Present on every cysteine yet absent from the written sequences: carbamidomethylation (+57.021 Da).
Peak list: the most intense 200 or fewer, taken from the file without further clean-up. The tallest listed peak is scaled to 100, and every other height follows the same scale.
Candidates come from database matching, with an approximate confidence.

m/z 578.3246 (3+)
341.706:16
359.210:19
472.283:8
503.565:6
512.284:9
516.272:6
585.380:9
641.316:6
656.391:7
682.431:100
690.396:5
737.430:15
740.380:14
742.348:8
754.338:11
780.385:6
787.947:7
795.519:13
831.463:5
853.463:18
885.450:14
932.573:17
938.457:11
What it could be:
1) ASTYLQHHIPLIPSR | 99%
Modifications: none; Theoretical neutral mass: 1731.9420 Da; Precursor mass error: +5.7 ppm; Backbone bonds with an ion: 9 of 14; Peptide ends: one end was not made by the enzyme
Fragment annotation:
359.210	y3+
472.283	y4+
585.380	y5+
682.431	y6+
795.519	y7+
932.573	y8+
737.430	y12++
787.947	y13++
831.463	y14++
938.457	b8+
516.272	int. LQHH

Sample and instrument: The sample material stems from Arabidopsis thaliana. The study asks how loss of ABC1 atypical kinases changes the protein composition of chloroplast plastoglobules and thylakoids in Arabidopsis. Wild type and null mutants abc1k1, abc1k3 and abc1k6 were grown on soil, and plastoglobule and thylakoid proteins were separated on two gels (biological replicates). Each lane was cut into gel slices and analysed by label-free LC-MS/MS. The sample: strain: Col-0; time: 2.5 weeks growth; medium: soil, 16 hour photoperiod. Digestion of the proteins employed trypsin. Spectra from Q Exactive.